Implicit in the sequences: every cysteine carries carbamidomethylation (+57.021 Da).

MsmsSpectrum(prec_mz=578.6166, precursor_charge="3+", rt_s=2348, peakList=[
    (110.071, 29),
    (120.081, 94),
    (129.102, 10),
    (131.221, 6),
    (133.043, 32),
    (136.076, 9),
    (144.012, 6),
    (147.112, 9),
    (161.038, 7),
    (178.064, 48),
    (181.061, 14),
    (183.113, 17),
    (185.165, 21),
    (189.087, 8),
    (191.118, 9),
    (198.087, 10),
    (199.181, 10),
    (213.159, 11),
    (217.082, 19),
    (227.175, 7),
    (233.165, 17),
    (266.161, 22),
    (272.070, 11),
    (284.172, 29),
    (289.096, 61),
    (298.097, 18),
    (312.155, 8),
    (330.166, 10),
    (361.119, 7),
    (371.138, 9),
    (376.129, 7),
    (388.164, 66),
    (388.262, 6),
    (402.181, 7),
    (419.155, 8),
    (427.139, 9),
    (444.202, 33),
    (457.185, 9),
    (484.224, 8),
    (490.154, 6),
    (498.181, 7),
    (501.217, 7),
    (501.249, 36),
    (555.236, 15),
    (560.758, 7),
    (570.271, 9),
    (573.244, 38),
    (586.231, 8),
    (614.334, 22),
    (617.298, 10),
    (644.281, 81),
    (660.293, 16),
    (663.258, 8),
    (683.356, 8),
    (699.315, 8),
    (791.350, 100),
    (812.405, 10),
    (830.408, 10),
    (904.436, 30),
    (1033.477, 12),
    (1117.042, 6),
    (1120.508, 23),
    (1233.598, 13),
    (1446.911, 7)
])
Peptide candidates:
1. CQVLLSELFAECHK	very high
Molecular formula: C75H120N20O23S2
Monoisotopic mass: 1732.8277 Da
Error: +0.2 ppm
Bond coverage: 12 of 13
Stretches of unproven order: C1-Q2
Assigned peaks:
ion	m/z
y1+	147.112
y2+	284.172
y3+	444.202
y4+	573.244
y5+	644.281
y6+	791.350
y7+	904.436
y8+	1033.477
y9+	1120.508
y9++	560.758
y10+	1233.598
y10++	617.298
b2+	289.096
b3+	388.164
b4+	501.249
b5+	614.334
b7+	830.408
y1-H2O+	129.102
y2-H2O+	266.161
y4-H2O+	555.236
b2-NH3+	272.070
b3-NH3+	371.138
b4-NH3+	484.224
b6-H2O+	683.356
a1+	133.043
int VL-CO	185.165
int SE-CO	189.087
int LL-CO	199.181
int VL	213.159
int SE	217.082
int LL	227.175
int CH	298.097
int LSE-H2O	312.155
int LSE	330.166
int AEC	361.119
int ECH	427.139
immonium H	110.071
immonium F	120.081

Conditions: Digest: trypsin. MS instrument: Q Exactive.